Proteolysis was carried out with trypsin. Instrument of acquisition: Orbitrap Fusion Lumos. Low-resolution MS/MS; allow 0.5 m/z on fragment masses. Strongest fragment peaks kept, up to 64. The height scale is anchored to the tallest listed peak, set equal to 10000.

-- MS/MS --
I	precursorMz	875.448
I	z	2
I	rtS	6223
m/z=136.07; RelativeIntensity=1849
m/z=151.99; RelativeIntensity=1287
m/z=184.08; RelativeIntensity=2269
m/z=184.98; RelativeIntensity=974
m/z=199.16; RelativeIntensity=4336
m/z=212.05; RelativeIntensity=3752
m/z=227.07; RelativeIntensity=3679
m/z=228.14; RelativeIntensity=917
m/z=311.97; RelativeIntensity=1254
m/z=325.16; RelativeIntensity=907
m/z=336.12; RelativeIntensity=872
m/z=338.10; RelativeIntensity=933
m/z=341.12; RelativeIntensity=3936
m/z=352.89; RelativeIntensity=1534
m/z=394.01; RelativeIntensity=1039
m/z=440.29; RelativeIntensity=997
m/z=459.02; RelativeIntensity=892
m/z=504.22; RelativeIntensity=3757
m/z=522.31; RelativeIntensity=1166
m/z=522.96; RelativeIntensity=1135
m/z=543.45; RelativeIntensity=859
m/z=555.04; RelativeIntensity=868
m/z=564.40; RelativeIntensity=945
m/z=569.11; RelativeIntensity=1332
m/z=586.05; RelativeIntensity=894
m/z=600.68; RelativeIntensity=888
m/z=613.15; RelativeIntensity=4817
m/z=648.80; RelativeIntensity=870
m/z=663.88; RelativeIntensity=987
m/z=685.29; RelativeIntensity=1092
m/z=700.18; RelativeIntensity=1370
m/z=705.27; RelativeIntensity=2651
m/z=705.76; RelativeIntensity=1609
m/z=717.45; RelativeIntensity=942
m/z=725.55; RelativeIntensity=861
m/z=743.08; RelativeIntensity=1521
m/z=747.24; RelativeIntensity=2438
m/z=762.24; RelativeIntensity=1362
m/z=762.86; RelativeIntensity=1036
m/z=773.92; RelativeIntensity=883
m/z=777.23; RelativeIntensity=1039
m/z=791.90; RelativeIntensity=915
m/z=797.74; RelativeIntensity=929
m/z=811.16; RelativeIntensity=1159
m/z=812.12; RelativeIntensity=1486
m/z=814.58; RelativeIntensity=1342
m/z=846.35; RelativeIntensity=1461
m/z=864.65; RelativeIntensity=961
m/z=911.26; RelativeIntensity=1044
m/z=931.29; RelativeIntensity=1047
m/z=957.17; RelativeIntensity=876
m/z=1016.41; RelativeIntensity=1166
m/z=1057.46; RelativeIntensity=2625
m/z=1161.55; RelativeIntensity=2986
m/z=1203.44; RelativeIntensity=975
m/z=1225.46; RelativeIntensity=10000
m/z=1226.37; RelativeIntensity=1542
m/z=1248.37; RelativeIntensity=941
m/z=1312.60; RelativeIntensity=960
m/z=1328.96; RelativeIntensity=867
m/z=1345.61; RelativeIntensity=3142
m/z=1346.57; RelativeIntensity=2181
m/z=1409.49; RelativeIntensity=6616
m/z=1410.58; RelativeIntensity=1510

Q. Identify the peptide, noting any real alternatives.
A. LINPSPAFYNEPM[Oxidation]LK (confident, 99%)

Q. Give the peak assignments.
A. imm(Y) (136.07), a2 (199.16), b2 (227.07), b3 (341.12), y4 (504.22), y10 2+ (613.15), y12 2+ (705.27), y6 (747.24), y13 2+ (762.24), y8 (1057.46), y10 (1225.46), y10 M+1 (1226.37), y11 (1312.60), y12 (1409.49), y12 M+1 (1410.58)

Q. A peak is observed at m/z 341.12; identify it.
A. The peak at m/z 341.12 is the ion b3, which here means the first 3 residues (LIN), charge 1+.

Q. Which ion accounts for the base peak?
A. For m/z 1225.46, the assignment is y10: the last 10 residues (PAFYNEPMLK), charge 1+.